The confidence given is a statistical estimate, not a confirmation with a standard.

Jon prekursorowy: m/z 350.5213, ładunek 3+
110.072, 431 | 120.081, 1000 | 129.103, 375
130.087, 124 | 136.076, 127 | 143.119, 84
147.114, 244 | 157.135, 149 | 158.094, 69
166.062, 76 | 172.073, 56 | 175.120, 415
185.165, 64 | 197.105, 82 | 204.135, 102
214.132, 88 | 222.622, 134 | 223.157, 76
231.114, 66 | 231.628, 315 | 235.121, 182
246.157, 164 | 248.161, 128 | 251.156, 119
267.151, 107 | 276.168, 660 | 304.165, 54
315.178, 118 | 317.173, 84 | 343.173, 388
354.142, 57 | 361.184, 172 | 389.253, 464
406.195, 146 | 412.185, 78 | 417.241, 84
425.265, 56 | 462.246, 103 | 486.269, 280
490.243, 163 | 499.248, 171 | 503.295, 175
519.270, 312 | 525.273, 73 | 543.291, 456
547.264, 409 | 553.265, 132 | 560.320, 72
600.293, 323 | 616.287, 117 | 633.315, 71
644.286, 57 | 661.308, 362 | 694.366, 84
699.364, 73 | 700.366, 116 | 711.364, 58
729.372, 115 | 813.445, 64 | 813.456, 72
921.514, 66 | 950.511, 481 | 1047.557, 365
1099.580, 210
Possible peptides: {"GREFGNLTR": 0.99}
Modified residues: none
Elemental formula: C44H72N16O14
Intensity explained: 48%
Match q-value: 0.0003
Organism: Homo sapiens
Neutral mass: 1048.542 Da
Residues the ladder does not order: G1-R2
Annotated peaks: 120.081: imm(F); 158.094: y1-NH3; 172.073: internal-GN; 175.120: y1; 197.105: b2-NH3; 214.132: b2; 276.168: y2; 315.178: a3; 343.173: b3; 389.253: y3; 462.246: a4; 486.269: y4-NH3; 490.243: b4; 503.295: y4; 519.270: a5; 543.291: y5-NH3; 547.264: b5; 560.320: y5; 633.315: a6; 644.286: b6-NH3; 661.308: b6

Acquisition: Source organism: Homo sapiens. Proteolytic enzyme: trypsin. Mass spectrometer used: Orbitrap Exploris 480. These are deconvoluted peaks, so an ion of higher charge, the precursor included, can appear at its 1+ m/z.